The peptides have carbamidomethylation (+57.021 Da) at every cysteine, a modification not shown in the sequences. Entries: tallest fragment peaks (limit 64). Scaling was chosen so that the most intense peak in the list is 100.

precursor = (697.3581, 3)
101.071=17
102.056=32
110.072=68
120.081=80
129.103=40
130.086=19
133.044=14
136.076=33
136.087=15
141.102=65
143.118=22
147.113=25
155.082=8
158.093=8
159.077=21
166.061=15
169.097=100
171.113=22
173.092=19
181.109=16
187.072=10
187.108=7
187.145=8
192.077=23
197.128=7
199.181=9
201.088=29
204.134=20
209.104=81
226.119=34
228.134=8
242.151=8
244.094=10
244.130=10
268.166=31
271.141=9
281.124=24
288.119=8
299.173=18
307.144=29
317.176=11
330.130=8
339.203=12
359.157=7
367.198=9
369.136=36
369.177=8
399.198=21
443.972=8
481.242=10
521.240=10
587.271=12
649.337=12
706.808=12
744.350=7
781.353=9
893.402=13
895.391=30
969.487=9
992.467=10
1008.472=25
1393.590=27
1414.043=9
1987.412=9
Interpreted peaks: 147.11 y1, 204.13 y2, 367.20 y3, 481.24 y4, 781.35 y7, 895.39 y8, 1008.47 y9, 187.07 b2, 288.12 b3, 359.16 b4, 129.10 y1-H2O, 130.09 y1-NH3, 187.11 y2-NH3, 159.08 a2, 101.07 imm(Q), 102.06 imm(E), 136.08 imm(Y)
Shortlist:
  GETAAQILNAIINGNENYGK: confident
Chemical formula: C89H144N26O32 | Error: +4.1 ppm | Bonds covered: 10 of 19 | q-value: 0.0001 | Precursor neutral mass: 2089.052 Da

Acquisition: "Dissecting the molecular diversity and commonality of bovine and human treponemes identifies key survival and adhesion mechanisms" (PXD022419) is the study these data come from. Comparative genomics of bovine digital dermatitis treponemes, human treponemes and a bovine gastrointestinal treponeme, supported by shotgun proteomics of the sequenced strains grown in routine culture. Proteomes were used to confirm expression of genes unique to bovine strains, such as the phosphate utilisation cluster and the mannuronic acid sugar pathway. Sample details: material: cell pellet. The proteins underwent trypsin digestion. Acquisition was done on Q Exactive.